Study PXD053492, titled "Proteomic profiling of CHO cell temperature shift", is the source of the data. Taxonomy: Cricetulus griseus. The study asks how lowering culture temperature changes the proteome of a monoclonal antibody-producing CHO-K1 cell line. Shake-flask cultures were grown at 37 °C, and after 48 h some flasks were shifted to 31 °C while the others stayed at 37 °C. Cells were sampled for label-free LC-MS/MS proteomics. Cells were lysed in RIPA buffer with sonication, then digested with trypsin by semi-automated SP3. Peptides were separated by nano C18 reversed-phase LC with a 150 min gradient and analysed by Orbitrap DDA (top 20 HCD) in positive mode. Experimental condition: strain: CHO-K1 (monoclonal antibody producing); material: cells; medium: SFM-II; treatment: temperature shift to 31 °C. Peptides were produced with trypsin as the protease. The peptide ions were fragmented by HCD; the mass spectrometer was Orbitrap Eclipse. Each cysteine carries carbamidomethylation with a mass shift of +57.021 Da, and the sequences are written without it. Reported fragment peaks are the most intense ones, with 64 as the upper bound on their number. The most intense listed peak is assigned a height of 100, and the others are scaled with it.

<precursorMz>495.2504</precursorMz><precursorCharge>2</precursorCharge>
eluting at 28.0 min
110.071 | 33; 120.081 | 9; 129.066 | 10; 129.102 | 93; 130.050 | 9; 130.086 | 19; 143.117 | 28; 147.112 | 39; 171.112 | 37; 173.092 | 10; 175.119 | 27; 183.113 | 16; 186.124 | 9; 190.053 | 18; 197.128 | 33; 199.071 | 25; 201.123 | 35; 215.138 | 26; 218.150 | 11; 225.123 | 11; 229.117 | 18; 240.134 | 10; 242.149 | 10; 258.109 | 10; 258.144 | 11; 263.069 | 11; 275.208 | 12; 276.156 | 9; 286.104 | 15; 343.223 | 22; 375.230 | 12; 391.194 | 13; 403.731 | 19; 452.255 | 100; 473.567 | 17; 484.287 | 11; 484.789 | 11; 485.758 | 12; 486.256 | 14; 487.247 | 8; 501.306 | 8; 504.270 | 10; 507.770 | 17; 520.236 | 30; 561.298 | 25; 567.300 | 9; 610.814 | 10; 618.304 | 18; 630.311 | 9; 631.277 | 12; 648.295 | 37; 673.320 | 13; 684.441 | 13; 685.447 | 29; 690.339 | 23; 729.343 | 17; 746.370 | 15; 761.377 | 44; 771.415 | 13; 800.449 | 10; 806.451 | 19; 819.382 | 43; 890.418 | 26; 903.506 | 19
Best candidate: VAEEGESIR (high)
Modifications: none
Chemical formula: C40H68N12O17
Backbone bonds with an ion: 6 of 8
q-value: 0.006
Precursor neutral mass: 988.486 Da
Residues whose order the peaks leave open: G5-E6, S7-I8
Annotated peaks: 143.117 -> a2+; 171.112 -> b2+; 175.119 -> y1+; 375.230 -> y3+; 487.247 -> y4-NH3+; 561.298 -> y5+; 690.339 -> y6+; 819.382 -> y7+; 890.418 -> y8+